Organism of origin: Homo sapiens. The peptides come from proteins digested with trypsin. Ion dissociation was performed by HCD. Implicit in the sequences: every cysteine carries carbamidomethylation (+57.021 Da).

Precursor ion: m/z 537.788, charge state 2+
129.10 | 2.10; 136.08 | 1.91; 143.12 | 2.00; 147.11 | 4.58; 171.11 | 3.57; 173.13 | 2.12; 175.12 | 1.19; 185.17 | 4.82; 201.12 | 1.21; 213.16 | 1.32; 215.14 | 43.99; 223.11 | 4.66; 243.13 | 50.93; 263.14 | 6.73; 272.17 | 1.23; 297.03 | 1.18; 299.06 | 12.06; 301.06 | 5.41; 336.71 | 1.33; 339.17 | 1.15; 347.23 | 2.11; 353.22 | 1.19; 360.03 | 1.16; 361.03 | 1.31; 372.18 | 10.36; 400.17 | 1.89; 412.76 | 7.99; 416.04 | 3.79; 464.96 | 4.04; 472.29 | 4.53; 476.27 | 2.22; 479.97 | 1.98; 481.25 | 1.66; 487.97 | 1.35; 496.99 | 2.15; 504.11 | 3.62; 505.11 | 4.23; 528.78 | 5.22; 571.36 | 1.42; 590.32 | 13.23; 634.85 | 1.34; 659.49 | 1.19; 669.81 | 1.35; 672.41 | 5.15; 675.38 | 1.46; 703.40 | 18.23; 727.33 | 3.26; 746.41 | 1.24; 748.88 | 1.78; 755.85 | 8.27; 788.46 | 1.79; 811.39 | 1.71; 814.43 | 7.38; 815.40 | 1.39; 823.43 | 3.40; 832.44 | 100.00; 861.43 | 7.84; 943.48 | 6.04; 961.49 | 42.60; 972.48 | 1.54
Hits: {"IEELNQ[Deamidated]SLK": "90%", "IEELN[Deamidated]QSLK": "5%"}
Localization is not certain.
PTMs: deamidation on Q6
Formula: C46H79N11O18
Calculated mass: 1073.5605 Da
Explained intensity: 69%
Backbone bonds with an ion: 7 of 8
Precursor neutral mass: 1073.561 Da
Order not shown by the fragments: S7-L8
Interpreted peaks under the best match: y1-18 at 129.10, y1 at 147.11, int SL-28 at 173.13, int SL at 201.12, a2 at 215.14, b2 at 243.13, y3 at 347.23, b3 at 372.18, y4 at 476.27, y8^2 at 481.25, y5 at 590.32, y6 at 703.40, y7-18 at 814.43, y7 at 832.44, y8-18 at 943.48, y8 at 961.49